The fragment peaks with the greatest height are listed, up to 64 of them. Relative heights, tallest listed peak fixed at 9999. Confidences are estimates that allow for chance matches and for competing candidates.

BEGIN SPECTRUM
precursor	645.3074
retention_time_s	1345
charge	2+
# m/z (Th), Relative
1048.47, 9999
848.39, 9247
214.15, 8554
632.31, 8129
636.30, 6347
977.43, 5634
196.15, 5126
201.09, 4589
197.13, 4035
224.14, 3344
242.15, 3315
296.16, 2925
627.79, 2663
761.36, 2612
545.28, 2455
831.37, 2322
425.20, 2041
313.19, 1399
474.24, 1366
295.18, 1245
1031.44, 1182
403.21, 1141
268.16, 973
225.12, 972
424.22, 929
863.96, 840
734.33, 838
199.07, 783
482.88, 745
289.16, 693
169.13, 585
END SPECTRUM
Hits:
  QLAESESAANRN 99%
Formula: C50H84N18O22; Theoretical neutral mass: 1288.6008 Da; Bond coverage: 9 of 11; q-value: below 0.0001; Protein's organism: Pseudomonas aeruginosa; Residues the ladder does not order: Q1-L2, R11-N12
Matched peaks: y10 (1048.47), y8 (848.39), a2 (214.15), y6 (632.31), p-H2O 2+ (636.30), y9 (977.43), int. AE (201.09), b2-H2O (224.14), b2 (242.15), b3-NH3 (296.16), y7 (761.36), y5 (545.28), y8-NH3 (831.37), b4-NH3 (425.20), b3 (313.19), y4 (474.24), b3-H2O (295.18), y10-NH3 (1031.44), y3 (403.21), b2-NH3 (225.12), b4-H2O (424.22), y2 (289.16)

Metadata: The biological material was derived from Pseudomonas aeruginosa PAO1. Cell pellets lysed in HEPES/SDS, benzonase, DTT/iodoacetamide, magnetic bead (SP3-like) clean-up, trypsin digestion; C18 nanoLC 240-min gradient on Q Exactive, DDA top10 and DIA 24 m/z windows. Experimental condition: material: cells; medium: M9 minimal medium; time: 16 h (mid-log phase). Proteolysis was carried out with trypsin. For these measurements the instrument was Q Exactive.